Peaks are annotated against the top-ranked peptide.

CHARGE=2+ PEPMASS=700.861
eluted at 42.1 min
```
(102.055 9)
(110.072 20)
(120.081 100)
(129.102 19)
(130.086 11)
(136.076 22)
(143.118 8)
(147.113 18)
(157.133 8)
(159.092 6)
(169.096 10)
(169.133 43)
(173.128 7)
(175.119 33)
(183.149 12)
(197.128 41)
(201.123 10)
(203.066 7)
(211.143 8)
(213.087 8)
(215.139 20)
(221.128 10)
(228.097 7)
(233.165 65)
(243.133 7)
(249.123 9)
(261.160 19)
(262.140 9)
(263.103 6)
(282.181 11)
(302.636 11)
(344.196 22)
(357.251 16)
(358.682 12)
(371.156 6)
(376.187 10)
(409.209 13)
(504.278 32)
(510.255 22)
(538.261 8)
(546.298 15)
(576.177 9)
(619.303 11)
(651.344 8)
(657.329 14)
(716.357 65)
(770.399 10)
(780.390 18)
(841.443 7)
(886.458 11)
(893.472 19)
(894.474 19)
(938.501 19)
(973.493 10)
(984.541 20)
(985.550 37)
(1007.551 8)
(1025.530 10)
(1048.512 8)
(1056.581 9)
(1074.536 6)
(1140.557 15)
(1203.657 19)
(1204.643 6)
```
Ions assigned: 147.113: y1 +K, 262.140: y2 +D, 409.209: y3 +F, 510.255: y4 +T, 657.329: y5 +F, 841.443: y7 +AL, 938.501: y8 +P, 1025.530: y9 +S, 1140.557: y10 +D, 261.160: b2 +LF, 376.187: b3 +D, 129.102: y1-H2O, 130.086: y1-NH3, 233.165: a2, 282.181: int PAL, 371.156: int DSPA, 120.081: Imm-F
Candidates:
1. LFDSPALFTFDK [very high]
Molecular formula: C68H97N13O19
Intensity explained: 34%
Cleavages seen: 9 of 11
Protein match: Phospholipase A 2 activating protein (EmuJ_000477800, A0A068XZ89)
Location: 658-669
Species: Echinococcus multilocularis
Residues whose order the peaks leave open: L1-F2, A6-L7

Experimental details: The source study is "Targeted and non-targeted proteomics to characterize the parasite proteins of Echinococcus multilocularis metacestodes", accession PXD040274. The sample was obtained from Echinococcus multilocularis. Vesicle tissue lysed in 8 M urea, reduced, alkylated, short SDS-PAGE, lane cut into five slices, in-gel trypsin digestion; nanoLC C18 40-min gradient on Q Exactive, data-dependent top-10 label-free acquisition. Experimental condition: material: metacestode vesicle tissue; method: nanoLC C18, Q Exactive, data-dependent label-free. The digestion used trypsin. The data were collected using HCD fragmentation.